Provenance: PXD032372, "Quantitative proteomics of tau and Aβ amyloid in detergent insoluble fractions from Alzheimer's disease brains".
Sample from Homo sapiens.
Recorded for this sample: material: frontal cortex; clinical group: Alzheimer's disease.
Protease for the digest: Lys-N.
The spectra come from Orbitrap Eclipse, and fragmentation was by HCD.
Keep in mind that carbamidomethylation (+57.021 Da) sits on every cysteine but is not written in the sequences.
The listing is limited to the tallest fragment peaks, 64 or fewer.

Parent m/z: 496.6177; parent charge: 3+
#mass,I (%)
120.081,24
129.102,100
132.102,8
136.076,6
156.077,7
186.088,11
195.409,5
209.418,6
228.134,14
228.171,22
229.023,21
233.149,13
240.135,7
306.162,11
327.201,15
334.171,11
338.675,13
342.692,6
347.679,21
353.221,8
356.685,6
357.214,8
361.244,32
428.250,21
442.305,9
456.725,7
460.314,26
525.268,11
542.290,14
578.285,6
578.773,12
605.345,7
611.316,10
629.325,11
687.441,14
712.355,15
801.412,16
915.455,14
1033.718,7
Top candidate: KEVANSTANLVKTI
Estimated probability: 0.99
Not ruled out: nothing close
PTMs: none
Chemical formula: C64H114N18O22
Theoretical neutral mass: 1486.8355 Da
Matched intensity: 53%
Bonds covered: 10 of 13
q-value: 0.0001
Measured neutral mass: 1486.831 Da
Peak labels: y1 at 132.102; int. AN at 186.088; int. NL at 228.134; int. VK at 228.171; y2 at 233.149; b2-H2O at 240.135; b6-H2O(2+) at 306.162; int. NLV at 327.201; b7-H2O(2+) at 356.685; b3 at 357.214; y3 at 361.244; b4 at 428.250; y4-H2O at 442.305; y4 at 460.314; b5-NH3 at 525.268; b5 at 542.290; b6-H2O at 611.316; b6 at 629.325; y6 at 687.441; b7-H2O at 712.355; b8 at 801.412; b9 at 915.455